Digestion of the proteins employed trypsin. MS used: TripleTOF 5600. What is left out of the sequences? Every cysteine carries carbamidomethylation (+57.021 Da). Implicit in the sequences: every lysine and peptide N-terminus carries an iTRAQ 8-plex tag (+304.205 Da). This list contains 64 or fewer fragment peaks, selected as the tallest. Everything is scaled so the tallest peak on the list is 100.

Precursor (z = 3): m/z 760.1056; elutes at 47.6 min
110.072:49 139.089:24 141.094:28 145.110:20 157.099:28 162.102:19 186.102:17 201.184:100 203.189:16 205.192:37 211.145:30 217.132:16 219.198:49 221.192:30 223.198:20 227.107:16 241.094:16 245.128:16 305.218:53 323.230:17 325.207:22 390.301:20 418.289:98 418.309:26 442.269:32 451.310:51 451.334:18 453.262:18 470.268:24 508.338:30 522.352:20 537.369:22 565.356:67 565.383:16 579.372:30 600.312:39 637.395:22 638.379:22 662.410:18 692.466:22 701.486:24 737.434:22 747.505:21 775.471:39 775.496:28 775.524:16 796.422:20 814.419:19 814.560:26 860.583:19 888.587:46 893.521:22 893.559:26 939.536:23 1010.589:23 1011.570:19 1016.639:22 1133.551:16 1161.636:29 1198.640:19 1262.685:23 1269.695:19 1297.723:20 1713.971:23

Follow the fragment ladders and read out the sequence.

Converting the precursor at m/z 760.1056 (3+) to neutral mass gives 2277.295 Da.

With water plus a proton (19.018) as the starting point, the y ladder from the C-terminus reads:
y1 451.310: +432.292 = K(+304.21)
y2 508.338: +57.028 = G
y3 579.372: +71.034 = A
y4 692.466: +113.094 = L/I
y6 893.521: +201.055 = maybe N + S; order not shown
y8 1161.636: +268.115 = maybe H + M; order not shown
y9 1262.685: +101.049 = T
y 1713.971: +451.286 = a gap, left open
Gap from the last y ion to MH+: 564.33 = maybe L/I + M(+15.99), or P + Y, after taking off the terminal +304.21; order not shown

From a start of one proton (1.007), the b ions read from the N-terminal end:
b1 418.289: +417.282 = L/I with the terminal +304.21
b2 565.356: +147.067 = F
b3 662.410: +97.054 = P
b4 775.496: +113.086 = L/I
b5 888.587: +113.091 = L/I
b6 1016.639: +128.052 = Q

Putting the steps together: LFPLLQT<gap 268.115><gap 201.055>LAGK. This is not a full sequence. Leu and Ile weigh the same, so both are written L.

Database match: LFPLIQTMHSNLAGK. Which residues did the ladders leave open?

268.115: MH, 268.099 by calculation
201.055: SN, 201.075 by calculation
The peptide's calculated mass is 2277.313 Da.

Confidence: firm
Peak labels: imm(H) (110.072), a1 (390.301), b1 (418.289), y1 (451.310), y2 (508.338), a2 (537.369), b2 (565.356), y3 (579.372), b3 (662.410), y4 (692.466), a4 (747.505), b4 (775.496), a5 (860.583), b5 (888.587), y6 (893.521), b6 (1016.639), y8 (1161.636), y9 (1262.685), y13 (1713.971)